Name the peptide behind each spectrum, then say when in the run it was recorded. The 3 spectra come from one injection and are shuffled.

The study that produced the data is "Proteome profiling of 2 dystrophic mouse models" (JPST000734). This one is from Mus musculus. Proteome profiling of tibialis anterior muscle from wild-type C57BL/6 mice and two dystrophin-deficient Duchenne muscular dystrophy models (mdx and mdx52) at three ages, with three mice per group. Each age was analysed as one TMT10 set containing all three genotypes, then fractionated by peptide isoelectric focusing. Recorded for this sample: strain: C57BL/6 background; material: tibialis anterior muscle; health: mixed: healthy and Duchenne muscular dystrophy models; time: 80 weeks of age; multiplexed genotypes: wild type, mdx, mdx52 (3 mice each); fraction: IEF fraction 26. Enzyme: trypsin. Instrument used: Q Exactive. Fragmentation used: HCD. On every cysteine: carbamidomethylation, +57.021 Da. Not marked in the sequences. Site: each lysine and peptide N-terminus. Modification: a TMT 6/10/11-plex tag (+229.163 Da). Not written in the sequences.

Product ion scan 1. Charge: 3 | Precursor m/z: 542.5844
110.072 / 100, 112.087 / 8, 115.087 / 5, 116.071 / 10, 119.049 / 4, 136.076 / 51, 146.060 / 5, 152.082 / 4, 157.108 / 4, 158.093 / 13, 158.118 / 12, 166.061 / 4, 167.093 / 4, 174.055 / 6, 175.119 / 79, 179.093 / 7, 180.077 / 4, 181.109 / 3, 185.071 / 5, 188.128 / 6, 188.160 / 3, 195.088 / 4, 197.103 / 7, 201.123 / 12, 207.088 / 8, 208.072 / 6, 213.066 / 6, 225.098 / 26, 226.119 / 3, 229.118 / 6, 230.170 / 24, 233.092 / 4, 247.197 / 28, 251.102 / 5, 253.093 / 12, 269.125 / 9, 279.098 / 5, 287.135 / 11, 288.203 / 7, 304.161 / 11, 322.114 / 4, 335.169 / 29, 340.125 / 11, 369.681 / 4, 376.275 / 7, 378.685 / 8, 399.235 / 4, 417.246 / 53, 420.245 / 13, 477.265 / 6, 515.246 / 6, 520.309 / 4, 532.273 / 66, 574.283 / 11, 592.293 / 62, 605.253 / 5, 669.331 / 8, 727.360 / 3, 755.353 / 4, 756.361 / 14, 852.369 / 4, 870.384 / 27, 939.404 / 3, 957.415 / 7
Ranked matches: {"W[+3.9949]GDYDSHDIER": 0.90}
Matched peaks: [(110.072, "imm(H)"), (112.087, "imm(R-NH3)"), (136.076, "imm(Y)"), (157.108, "y1-H2O"), (158.093, "y1-NH3"), (175.119, "y1"), (197.103, "int. SH-CO"), (201.123, "int. DI-CO"), (207.088, "int. SH-H2O"), (225.098, "int. SH"), (229.118, "int. DI"), (230.170, "whole tag"), (251.102, "int. DY-CO"), (253.093, "int. HD"), (279.098, "int. DY"), (287.135, "y2-NH3"), (304.161, "y2"), (322.114, "int. DSH-H2O"), (335.169, "y5^2"), (340.125, "int. DSH"), (369.681, "y6-H2O^2"), (378.685, "y6^2"), (399.235, "y3-H2O"), (417.246, "y3"), (420.245, "b1"), (477.265, "b2"), (515.246, "y4-NH3"), (532.273, "y4"), (574.283, "b3-H2O"), (592.293, "b3"), (605.253, "b8^2"), (669.331, "y5"), (727.360, "a4"), (755.353, "b4"), (756.361, "y6"), (852.369, "b5-H2O"), (870.384, "b5"), (939.404, "b6-H2O"), (957.415, "b6")]
Eluted at 29.4 min

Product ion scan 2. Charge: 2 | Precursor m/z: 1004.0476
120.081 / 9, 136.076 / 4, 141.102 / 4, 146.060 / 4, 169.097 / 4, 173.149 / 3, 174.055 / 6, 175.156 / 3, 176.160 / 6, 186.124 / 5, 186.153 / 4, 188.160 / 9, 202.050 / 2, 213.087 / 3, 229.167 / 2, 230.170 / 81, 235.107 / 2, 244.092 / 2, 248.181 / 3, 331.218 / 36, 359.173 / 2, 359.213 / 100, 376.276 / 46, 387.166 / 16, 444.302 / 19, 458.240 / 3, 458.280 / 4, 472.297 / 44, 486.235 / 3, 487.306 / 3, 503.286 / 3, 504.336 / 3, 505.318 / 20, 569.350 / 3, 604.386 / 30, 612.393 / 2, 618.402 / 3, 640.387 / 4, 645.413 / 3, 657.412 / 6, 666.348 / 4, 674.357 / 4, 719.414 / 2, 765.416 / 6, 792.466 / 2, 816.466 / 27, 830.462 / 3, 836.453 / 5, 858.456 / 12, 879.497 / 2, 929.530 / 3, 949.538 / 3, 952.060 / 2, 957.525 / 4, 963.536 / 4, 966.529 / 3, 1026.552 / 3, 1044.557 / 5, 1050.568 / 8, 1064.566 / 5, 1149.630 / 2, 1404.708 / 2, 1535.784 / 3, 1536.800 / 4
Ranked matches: {"ELPAW[+31.9898]VSFPDVEK": 0.90}
Matched peaks: [(120.081, "imm(F)"), (141.102, "int. PA-CO"), (169.097, "int. PA"), (213.087, "int. PD"), (230.170, "whole tag"), (235.107, "int. SF"), (331.218, "a1"), (359.213, "b1"), (376.276, "y1"), (387.166, "int. PAW[+31.9898]"), (444.302, "a2"), (472.297, "b2"), (486.235, "int. PAW[+31.9898]V"), (487.306, "y2-H2O"), (505.318, "y2"), (569.350, "b3"), (604.386, "y3"), (612.393, "a4"), (640.387, "b4"), (719.414, "y4"), (816.466, "y5"), (830.462, "a5"), (858.456, "b5"), (929.530, "a6"), (957.525, "b6"), (963.536, "y6"), (1026.552, "b7-H2O"), (1044.557, "b7"), (1050.568, "y7"), (1149.630, "y8"), (1535.784, "y11"), (1536.800, "y11 13C")]
Eluted at 56.4 min

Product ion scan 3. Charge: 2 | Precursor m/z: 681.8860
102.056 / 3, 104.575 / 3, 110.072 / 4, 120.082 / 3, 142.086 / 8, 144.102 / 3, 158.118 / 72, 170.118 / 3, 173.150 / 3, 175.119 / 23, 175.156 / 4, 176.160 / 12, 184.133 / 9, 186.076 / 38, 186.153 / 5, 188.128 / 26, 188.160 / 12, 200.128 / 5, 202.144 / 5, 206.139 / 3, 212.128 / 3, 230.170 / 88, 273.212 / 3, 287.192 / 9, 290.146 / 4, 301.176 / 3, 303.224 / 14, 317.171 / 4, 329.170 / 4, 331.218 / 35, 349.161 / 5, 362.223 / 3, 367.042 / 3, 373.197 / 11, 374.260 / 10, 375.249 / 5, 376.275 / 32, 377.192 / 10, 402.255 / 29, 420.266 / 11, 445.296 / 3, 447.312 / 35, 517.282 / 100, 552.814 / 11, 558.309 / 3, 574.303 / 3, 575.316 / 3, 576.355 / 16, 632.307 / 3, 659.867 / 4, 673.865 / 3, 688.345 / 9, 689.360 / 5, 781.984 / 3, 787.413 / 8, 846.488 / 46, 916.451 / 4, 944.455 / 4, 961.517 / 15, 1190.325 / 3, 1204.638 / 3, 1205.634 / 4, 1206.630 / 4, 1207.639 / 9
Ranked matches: {"TAN[+0.9840]GNVEAK": 0.99}
Matched peaks: [(102.056, "imm(E)"), (230.170, "whole tag"), (303.224, "a1"), (331.218, "b1"), (374.260, "a2"), (376.275, "y1"), (402.255, "b2"), (447.312, "y2"), (517.282, "b3"), (574.303, "b4"), (576.355, "y3"), (688.345, "b5"), (787.413, "b6"), (846.488, "y6"), (916.451, "b7"), (961.517, "y7")]
Eluted at 21.9 min